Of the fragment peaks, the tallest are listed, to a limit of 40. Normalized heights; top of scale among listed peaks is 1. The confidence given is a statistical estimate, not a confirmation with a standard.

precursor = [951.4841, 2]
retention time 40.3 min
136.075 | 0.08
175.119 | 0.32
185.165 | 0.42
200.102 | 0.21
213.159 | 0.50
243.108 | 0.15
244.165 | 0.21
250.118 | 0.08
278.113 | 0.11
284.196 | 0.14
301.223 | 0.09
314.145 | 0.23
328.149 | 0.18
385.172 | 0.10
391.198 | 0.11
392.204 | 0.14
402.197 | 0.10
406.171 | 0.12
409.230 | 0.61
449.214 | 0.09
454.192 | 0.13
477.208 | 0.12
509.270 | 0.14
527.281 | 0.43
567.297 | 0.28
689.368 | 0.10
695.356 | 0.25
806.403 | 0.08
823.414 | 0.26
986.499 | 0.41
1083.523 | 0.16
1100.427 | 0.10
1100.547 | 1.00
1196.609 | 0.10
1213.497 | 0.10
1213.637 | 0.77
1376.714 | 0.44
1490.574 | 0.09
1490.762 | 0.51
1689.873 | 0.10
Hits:
  LVAQNYINYQQGTPHR - 0.99
Mods: none
Theoretical neutral mass: 1900.9544 Da
Intensity explained: 39%
Bonds covered: 7 of 15
Species: Homo sapiens
Peak annotations: {"immonium Y": 136.075, "y1": 175.119, "a2": 185.165, "b2": 213.159, "b3": 284.196, "int AQN": 314.145, "int NYI": 391.198, "y3-NH3": 392.204, "int QNY": 406.171, "y3": 409.230, "int AQNY": 477.208, "b5-NH3": 509.270, "y5": 567.297, "y6": 695.356, "y7": 823.414}

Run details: The sample under study is from Homo sapiens. Experimental condition: clinical group: histologically normal; time: fetal; material: gut; extract: basic reversed-phase peptide fractionation; method: basic reversed-phase fractionation, LTQ Orbitrap Elite; fraction: 20. Fragmentation was done with HCD.